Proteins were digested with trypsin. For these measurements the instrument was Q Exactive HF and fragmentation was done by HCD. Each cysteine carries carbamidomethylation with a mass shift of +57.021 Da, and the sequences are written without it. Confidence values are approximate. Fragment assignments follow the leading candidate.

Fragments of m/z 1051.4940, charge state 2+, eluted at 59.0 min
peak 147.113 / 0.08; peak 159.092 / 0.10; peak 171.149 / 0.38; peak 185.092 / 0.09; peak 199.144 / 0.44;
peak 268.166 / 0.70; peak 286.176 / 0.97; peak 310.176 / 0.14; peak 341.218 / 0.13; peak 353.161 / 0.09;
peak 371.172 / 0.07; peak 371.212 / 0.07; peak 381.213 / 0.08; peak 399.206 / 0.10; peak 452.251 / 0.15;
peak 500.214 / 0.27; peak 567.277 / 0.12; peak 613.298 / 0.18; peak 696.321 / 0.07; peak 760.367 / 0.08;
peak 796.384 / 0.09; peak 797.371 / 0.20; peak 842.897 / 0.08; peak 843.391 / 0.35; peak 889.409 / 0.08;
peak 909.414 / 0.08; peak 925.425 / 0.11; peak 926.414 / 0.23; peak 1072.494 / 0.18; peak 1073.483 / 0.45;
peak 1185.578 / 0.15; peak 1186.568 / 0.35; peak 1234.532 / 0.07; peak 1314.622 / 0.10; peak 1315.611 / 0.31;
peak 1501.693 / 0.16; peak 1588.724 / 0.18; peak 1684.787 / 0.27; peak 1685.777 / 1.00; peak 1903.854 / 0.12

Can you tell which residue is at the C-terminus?
Residue: lysine (K).

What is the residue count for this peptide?
18 residues in total.

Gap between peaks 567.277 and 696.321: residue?
For a gap of 129.044, the match is glutamine (Q) with deamidation, with residue mass 129.043.

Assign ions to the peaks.
147.11: y1 +K
310.18: y2 +Y
381.21: y3 +A
452.25: y4 +A
567.28: y5 +D
696.32: y6 +Q(+0.98)
797.37: y7 +T
926.41: y8 +E
1073.48: y9 +F
1186.57: y10 +L
1315.61: y11 +E
1501.69: y12 +W
1588.72: y13 +S
1685.78: y14 +P
843.39: y14++
1903.85: y16 +SM
199.14: b2 +VV
286.18: b3 +S
268.17: b3-H2O
399.21: b4-H2O
171.15: a2
185.09: internal-PS
353.16: internal-PSW-H2O
371.17: internal-PSW
500.21: internal-PSWE
613.30: internal-PSWEL
760.37: internal-PSWELF
159.09: Imm-W

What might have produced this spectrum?
VVSMPSWELFETQ(+0.98)DAAYK
Probability: 0.99
Competing matches: nothing close

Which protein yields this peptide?
Transketolase (tktA, P73282), residues 586 to 603.

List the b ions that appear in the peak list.
b2 and b3.

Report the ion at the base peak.
Assignment for m/z 1685.777: y14, i.e. the last 14 residues (PSWELFETQDAAYK), charge 1+.